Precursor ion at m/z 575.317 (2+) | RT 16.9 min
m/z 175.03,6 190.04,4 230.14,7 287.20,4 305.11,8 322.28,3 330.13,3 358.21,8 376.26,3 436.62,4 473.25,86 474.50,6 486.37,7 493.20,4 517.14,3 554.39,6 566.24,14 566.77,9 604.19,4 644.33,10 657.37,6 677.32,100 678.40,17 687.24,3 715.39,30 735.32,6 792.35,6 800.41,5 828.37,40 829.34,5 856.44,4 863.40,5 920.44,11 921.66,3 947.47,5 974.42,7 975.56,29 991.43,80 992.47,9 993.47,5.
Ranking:
1) [TMT6plex]-GADGNALFR, confident, 99%
Formula: C47[13C]4H81N14[15N]O15; Monoisotopic mass: 1148.6141 Da; Intensity explained: 67%; Bond coverage: 7 of 8; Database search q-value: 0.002; Measured neutral mass: 1148.619 Da; Peptide ends: one end was not made by the enzyme; Residues the ladder does not order: G4-N5
Peak identities:
m/z 175.03,6 [y1] 190.04,4 [?] 230.14,7 [?] 287.20,4 [b1] 305.11,8 [y2-NH3] 322.28,3 [y2] 330.13,3 [a2] 358.21,8 [b2] 376.26,3 [?] 436.62,4 [?] 473.25,86 [b3] 474.50,6 [?] 486.37,7 [?] 493.20,4 [?] 517.14,3 [?] 554.39,6 [?] 566.24,14 [p-H2O 2+] 566.77,9 [?] 604.19,4 [?] 644.33,10 [b5] 657.37,6 [?] 677.32,100 [y6] 678.40,17 [y6 iso1] 687.24,3 [?] 715.39,30 [b6] 735.32,6 [?] 792.35,6 [y7] 800.41,5 [a7] 828.37,40 [b7] 829.34,5 [b7 iso1] 856.44,4 [?] 863.40,5 [y8] 920.44,11 [?] 921.66,3 [?] 947.47,5 [a8] 974.42,7 [?] 975.56,29 [b8] 991.43,80 [?] 992.47,9 [?] 993.47,5 [?].

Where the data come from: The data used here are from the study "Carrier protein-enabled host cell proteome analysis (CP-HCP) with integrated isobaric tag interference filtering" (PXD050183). Species sampled: Escherichia coli. Recorded for this sample: strain: DH5-alpha; material: cell lysate digest; medium: LB broth. Proteolysis was carried out with trypsin. Peptides were fragmented with CID and the spectra were recorded on Orbitrap Fusion. Expect fragment mass errors of up to 0.5 m/z.